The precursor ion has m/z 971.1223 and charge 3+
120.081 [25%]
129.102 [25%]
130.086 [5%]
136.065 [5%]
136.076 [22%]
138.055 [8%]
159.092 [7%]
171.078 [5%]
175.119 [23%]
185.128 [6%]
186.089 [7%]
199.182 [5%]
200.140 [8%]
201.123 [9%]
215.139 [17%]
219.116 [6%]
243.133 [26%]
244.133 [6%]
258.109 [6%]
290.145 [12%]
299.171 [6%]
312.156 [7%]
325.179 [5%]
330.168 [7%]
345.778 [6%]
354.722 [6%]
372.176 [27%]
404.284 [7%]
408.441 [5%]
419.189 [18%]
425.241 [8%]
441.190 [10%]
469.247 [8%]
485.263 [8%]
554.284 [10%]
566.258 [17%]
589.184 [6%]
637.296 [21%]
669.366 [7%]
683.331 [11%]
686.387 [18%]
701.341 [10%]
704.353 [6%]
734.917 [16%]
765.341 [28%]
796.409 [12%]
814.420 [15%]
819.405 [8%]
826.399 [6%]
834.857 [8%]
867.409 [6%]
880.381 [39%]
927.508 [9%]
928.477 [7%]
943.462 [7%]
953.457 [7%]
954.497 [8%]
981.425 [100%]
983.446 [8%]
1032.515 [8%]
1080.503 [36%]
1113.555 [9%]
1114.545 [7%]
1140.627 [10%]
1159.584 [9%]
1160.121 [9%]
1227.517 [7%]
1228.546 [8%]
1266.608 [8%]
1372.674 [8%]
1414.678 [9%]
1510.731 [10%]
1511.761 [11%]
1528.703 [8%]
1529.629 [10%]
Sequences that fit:
1. LQ[+0.9840]ELESLIANLGTGDEM[+15.9949]VTDQAFEDR, 0.98
Mods: deamidation on Q2 and oxidation on M17
Cleavages seen: 16 of 25
Protein match: Laminin subunit gamma-1 (LAMC1, P11047)
Location: 1049-1074
Species: Homo sapiens
What each peak is: imm(F) (120.081); y1 (175.119); internal IA (185.128); internal AN (186.089); internal SL (201.123); a2 (215.139); b2 (243.133); y2 (290.145); internal IAN (299.171); internal LES-H2O (312.156); internal LES (330.168); b3 (372.176); y3 (419.189); b4 (485.263); y4 (566.258); y5 (637.296); b6-H2O (683.331); b6 (701.341); y6 (765.341); b7-H2O (796.409); b7 (814.420); y15-H2O 2+ (834.857); y7 (880.381); b8 (927.508); y8 (981.425); y9 (1080.503); y10 (1227.517)

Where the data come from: Taxon: Homo sapiens. Sample conditions: material: laser-microdissected glomeruli (FFPE kidney biopsy). Digest: trypsin.